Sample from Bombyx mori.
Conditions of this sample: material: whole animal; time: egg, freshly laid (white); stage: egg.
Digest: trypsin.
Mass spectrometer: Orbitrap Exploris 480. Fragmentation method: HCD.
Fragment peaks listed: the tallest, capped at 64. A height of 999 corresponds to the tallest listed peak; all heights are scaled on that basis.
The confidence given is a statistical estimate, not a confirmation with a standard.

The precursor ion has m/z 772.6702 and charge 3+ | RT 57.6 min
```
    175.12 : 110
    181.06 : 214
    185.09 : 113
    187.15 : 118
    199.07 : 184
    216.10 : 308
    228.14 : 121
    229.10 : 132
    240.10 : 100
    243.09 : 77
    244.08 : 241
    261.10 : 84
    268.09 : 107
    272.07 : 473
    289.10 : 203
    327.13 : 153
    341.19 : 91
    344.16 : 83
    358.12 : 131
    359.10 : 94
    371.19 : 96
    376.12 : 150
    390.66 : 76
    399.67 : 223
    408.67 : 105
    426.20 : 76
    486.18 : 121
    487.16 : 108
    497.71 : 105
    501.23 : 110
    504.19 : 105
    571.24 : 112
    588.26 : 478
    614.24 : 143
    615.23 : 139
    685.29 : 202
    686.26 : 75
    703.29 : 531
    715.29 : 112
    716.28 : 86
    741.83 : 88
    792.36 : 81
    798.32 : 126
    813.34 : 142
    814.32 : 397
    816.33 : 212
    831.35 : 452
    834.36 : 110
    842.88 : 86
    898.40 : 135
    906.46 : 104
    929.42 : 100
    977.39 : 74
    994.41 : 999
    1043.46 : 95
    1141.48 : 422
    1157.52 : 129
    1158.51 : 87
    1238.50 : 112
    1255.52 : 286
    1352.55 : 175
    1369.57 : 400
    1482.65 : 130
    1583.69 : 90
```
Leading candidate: QC[Carbamidomethyl]SQQTTLNNFYQDSC[Carbamidomethyl]H[Carbamidomethyl]K (prob. 65%); or QC[Carbamidomethyl]SQQTTLNNFYQDSC[Carbamidomethyl]HK[Carbamidomethyl] (prob. 5%)
Neutral mass: 2314.989 Da
Labelled peaks (first sequence): 216.10 [internal SQ] | 228.14 [internal LN] | 229.10 [internal NN] | 261.10 [a2] | 272.07 [b2-NH3] | 289.10 [b2] | 341.19 [y2] | 344.16 [internal SQQ] | 486.18 [b4-H2O] | 487.16 [b4-NH3] | 497.71 [y7^2] | 501.23 [y3] | 504.19 [b4] | 571.24 [y8^2] | 588.26 [y4] | 614.24 [b5-H2O] | 615.23 [b5-NH3] | 685.29 [y10^2] | 686.26 [y5-NH3] | 703.29 [y5] | 715.29 [b6-H2O] | 741.83 [y11^2] | 792.36 [y12^2] | 813.34 [y6-H2O] | 814.32 [y6-NH3] | 816.33 [b7-H2O] | 831.35 [y6] | 834.36 [y13-NH3^2] | 842.88 [y13^2] | 898.40 [y14-NH3^2] | 929.42 [b8-H2O] | 977.39 [y7-NH3] | 994.41 [y7] | 1043.46 [b9-H2O] | 1141.48 [y8] | 1238.50 [y9-NH3] | 1255.52 [y9] | 1352.55 [y10-NH3] | 1369.57 [y10] | 1482.65 [y11] | 1583.69 [y12]